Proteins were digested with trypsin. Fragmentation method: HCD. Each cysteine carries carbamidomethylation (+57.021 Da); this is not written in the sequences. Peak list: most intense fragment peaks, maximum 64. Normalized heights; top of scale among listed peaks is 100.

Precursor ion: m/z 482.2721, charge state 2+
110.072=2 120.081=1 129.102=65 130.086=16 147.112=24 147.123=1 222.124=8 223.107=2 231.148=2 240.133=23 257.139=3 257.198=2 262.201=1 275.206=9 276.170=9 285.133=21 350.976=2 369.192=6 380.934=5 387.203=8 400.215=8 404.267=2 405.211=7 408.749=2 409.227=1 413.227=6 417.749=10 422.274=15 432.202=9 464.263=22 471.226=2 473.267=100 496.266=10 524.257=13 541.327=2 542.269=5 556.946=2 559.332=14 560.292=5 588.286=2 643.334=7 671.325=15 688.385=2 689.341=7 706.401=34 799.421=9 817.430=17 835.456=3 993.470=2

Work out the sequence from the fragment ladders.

Given a precursor m/z of 482.2721 and a charge of 2+, the neutral mass equals 962.530 Da.

Take water plus a proton (19.018) as the start and read the y series from the C-terminus:
y1 147.112: +128.094 = K
y2 275.206: +128.094 = K
y3 422.274: +147.068 = F
y4 559.332: +137.058 = H
y5 706.401: +147.069 = F
From the final y ion to the whole peptide (MH+): 257.14 = a gap (could be A + W, or E + K, or R + T, in either order)

Reading from the N-terminal end, the b series starts at a proton (1.007):
b? 405.211: +404.204 = residues not identified by this step
b? 542.269: +137.058 = H
b? 689.341: +147.072 = F
b? 817.430: +128.089 = K
MH+ - H2O - last b ion: 128.10 = K

That gives (257.14 Da)FHFKK; these steps do not settle the rest.

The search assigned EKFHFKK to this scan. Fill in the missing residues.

Gap 257.14 -> EK (257.138)
Peptide mass: 962.534 Da (calculated).

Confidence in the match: 0.99
Peak identities: 110.072: immonium H; 120.081: immonium F; 129.102: y(1)-18; 130.086: y(1)-17; 147.112: y(1); 240.133: b(2)-18; 257.139: int. FH-28; 257.198: y(2)-18; 275.206: y(2); 276.170: int. KF; 285.133: int. FH; 387.203: b(3)-18; 400.215: b(6)-18^2; 405.211: b(3); 413.227: int. KFH; 417.749: y(6)^2; 422.274: y(3); 432.202: int. FHF; 473.267: parent-18^2; 524.257: b(4)-18; 542.269: b(4); 559.332: y(4); 560.292: int. KFHF; 671.325: b(5)-18; 689.341: b(5); 706.401: y(5); 799.421: b(6)-18; 817.430: b(6)